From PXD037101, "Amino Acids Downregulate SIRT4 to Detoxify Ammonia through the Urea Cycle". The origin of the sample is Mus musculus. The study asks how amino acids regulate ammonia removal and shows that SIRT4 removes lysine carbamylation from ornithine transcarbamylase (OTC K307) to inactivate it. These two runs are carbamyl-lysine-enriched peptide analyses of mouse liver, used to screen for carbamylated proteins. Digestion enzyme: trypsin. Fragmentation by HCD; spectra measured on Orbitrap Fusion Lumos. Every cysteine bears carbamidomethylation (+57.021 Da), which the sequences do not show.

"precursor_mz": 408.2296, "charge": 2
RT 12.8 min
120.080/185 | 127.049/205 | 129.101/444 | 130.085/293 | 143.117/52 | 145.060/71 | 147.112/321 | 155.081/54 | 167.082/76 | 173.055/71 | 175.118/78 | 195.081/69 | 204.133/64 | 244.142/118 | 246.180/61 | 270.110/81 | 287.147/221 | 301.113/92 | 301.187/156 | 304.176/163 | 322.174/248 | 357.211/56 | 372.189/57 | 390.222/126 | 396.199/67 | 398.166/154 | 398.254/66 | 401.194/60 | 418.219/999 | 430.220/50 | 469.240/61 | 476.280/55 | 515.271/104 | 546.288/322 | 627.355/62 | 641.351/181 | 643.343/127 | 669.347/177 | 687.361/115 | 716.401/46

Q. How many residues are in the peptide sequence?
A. It contains 7 residues.

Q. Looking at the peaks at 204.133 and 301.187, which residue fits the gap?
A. Gap 97.054: proline (P), residue mass 97.053.

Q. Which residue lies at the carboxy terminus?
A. Lysine, written K.

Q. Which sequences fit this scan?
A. FRNPPGK
Probability: 99%

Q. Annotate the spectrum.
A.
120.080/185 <Imm-F> | 127.049/205 <?> | 129.101/444 <y_1-H2O> | 130.085/293 <y_1-NH3> | 143.117/52 <?> | 145.060/71 <?> | 147.112/321 <y_1> | 155.081/54 <int PG> | 167.082/76 <?> | 173.055/71 <?> | 175.118/78 <?> | 195.081/69 <?> | 204.133/64 <y_2> | 244.142/118 <?> | 246.180/61 <?> | 270.110/81 <?> | 287.147/221 <b_2-NH3> | 301.113/92 <?> | 301.187/156 <y_3> | 304.176/163 <b_2> | 322.174/248 <?> | 357.211/56 <?> | 372.189/57 <?> | 390.222/126 <a_3> | 396.199/67 <?> | 398.166/154 <?> | 398.254/66 <?> | 401.194/60 <b_3-NH3> | 418.219/999 <b_3> | 430.220/50 <?> | 469.240/61 <?> | 476.280/55 <?> | 515.271/104 <b_4> | 546.288/322 <?> | 627.355/62 <?> | 641.351/181 <a_6> | 643.343/127 <?> | 669.347/177 <b_6> | 687.361/115 <?> | 716.401/46 <?>

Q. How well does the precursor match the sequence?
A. A theoretical m/z of 408.2298 puts the error at -0.4 ppm.

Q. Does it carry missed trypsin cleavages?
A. missed=1; after R2.

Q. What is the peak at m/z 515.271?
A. The annotation at m/z 515.271 is b_4, which stands for the first 4 residues (FRNP), charge 1+.